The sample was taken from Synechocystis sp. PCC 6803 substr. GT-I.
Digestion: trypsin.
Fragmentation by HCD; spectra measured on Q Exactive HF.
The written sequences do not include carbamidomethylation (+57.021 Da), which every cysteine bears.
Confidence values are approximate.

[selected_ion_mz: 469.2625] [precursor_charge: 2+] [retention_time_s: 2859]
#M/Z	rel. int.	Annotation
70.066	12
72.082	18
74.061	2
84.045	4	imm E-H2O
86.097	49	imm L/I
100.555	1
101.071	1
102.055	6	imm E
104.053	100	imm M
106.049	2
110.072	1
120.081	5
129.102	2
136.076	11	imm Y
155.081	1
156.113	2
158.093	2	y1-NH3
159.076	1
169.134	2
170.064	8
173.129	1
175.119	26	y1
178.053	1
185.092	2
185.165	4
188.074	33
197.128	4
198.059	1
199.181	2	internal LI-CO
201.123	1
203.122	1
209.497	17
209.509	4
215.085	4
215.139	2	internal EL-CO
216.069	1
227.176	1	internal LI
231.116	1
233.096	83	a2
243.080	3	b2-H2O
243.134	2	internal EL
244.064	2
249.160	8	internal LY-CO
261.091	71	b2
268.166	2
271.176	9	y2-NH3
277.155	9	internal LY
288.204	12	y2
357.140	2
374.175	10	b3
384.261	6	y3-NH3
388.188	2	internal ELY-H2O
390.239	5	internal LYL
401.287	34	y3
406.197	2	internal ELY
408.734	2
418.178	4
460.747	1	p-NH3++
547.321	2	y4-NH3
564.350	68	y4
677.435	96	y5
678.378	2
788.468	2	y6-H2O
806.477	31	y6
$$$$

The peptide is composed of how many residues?
Its length is 7 residues.

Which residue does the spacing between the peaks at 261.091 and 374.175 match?
The spacing comes out at 113.084. That corresponds to leucine or isoleucine (L/I), residue mass 113.084.

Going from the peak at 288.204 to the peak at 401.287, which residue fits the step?
The peaks are 113.083 apart, matching leucine or isoleucine (L/I) with residue mass 113.084.

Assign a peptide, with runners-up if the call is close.
MELYLIR - 0.99